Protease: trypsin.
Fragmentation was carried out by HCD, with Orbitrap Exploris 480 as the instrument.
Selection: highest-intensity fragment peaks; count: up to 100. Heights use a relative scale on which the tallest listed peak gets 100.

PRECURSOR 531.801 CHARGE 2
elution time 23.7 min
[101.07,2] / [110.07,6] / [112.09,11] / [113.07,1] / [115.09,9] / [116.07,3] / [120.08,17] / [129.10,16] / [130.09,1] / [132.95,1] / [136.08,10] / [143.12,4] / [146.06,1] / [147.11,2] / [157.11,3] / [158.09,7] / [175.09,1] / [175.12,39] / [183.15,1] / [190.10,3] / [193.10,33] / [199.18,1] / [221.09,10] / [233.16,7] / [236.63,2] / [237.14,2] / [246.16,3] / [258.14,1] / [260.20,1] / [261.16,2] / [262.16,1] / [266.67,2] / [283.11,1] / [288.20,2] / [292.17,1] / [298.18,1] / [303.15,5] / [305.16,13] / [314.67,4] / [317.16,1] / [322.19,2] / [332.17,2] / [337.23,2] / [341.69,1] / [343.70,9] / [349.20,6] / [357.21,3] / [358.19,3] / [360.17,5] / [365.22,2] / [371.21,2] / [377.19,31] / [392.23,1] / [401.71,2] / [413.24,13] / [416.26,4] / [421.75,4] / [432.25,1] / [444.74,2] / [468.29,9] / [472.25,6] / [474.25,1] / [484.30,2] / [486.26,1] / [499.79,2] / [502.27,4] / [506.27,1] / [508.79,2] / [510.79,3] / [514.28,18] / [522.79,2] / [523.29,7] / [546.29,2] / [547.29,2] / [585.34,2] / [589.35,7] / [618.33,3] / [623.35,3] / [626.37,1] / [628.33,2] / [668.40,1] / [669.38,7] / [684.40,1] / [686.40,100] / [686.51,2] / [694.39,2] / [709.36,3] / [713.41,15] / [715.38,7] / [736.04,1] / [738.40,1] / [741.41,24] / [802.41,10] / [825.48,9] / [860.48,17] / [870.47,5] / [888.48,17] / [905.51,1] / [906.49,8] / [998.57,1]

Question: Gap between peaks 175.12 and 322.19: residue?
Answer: Gap 147.07: phenylalanine (F), residue mass 147.07.

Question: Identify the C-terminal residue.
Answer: Arginine, written R.

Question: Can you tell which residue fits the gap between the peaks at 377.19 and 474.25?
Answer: The separation is 97.06, consistent with proline (P) at residue mass 97.05.

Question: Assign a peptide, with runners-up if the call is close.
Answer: GYRPGPIFR
Match probability: 99%
Not ruled out: none

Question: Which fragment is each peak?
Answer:
ion	m/z
immonium R-NH3	112.09
immonium F	120.08
immonium Y	136.08
y1-H2O	157.11
y1-NH3	158.09
y1	175.12
a2	193.10
b2	221.09
int. IF-CO	233.16
int. IF	261.16
y4(2+)	266.67
y2-NH3	305.16
b6(2+)	314.67
y2	322.19
y6(2+)	343.70
a3	349.20
b3-NH3	360.17
int. PGPI	365.22
b7(2+)	371.21
b3	377.19
y7-NH3(2+)	413.24
y7(2+)	421.75
b8(2+)	444.74
b4	474.25
prec-H2O(2+)	522.79
prec-NH3(2+)	523.29
y5	589.35
b6	628.33
y6-NH3	669.38
y6	686.40
a7	713.41
b7	741.41
y7-NH3	825.48
a8	860.48
b8-H2O	870.47
b8	888.48

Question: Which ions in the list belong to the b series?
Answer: b2, b3, b4, b6, b7 and b8.